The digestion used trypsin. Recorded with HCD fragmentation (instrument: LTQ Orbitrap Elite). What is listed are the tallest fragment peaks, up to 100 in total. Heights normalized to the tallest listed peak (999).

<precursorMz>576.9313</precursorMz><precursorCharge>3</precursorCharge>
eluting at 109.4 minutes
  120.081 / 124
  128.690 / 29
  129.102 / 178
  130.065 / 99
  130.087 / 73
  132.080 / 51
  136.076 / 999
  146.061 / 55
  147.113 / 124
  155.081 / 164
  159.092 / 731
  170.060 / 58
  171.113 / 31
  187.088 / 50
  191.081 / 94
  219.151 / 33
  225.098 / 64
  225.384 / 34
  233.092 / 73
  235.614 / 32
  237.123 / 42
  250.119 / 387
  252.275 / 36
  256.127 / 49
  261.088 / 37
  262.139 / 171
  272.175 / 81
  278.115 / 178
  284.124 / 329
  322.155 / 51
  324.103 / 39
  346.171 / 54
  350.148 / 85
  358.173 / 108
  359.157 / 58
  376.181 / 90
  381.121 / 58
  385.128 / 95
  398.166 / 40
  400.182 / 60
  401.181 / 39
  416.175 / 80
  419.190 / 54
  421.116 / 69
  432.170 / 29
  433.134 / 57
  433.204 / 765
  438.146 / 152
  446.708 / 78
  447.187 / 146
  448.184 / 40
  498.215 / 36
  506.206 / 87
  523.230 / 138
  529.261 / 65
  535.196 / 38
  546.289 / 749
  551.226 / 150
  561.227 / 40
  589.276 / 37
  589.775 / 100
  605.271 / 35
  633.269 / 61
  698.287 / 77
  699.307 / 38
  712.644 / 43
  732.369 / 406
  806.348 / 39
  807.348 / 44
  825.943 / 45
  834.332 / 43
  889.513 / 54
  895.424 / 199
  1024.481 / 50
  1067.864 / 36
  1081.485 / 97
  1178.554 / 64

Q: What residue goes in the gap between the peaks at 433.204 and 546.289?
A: The match is leucine or isoleucine (L/I): gap 113.085, residue mass 113.084.

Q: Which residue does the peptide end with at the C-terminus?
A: Lysine, symbol K.

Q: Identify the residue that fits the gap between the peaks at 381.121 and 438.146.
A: It works out to 57.025, which fits glycine (G) (residue mass 57.021).

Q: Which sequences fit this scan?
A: NYCGLPGEYWLGNDK
ID confidence: 0.90

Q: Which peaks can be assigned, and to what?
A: 129.102 is y1-H2O, 130.087 is y1-NH3, 136.076 is immonium Y, 147.113 is y1, 155.081 is int PG, 159.092 is immonium W, 171.113 is int GL, 250.119 is a2, 261.088 is b2-NH3, 262.139 is y2, 278.115 is b2, 284.124 is int PGE, 322.155 is int YW-CO, 324.103 is int YCG, 350.148 is int YW, 358.173 is y3-H2O, 359.157 is y3-NH3, 376.181 is y3, 381.121 is b3, 400.182 is int LGND, 416.175 is y4-NH3, 421.116 is b4-NH3, 433.204 is y4, 438.146 is b4, 447.187 is int PGEY, 523.230 is a5, 529.261 is y5-NH3, 546.289 is y5, 551.226 is b5, 589.775 is y10++, 633.269 is int PGEYW, 732.369 is y6, 806.348 is a8, 834.332 is b8, 895.424 is y7, 1024.481 is y8, 1081.485 is y9, 1178.554 is y10

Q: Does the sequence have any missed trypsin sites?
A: No.

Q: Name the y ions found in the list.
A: y1, y2, y3, y4, y5, y6, y7, y8, y9 and y10.

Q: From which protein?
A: Fibrinogen beta chain (FGB, P02675), residues 314 to 328.

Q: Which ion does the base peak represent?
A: Ion: immonium Y. m/z: 136.076. Corresponds to the immonium ion of tyrosine.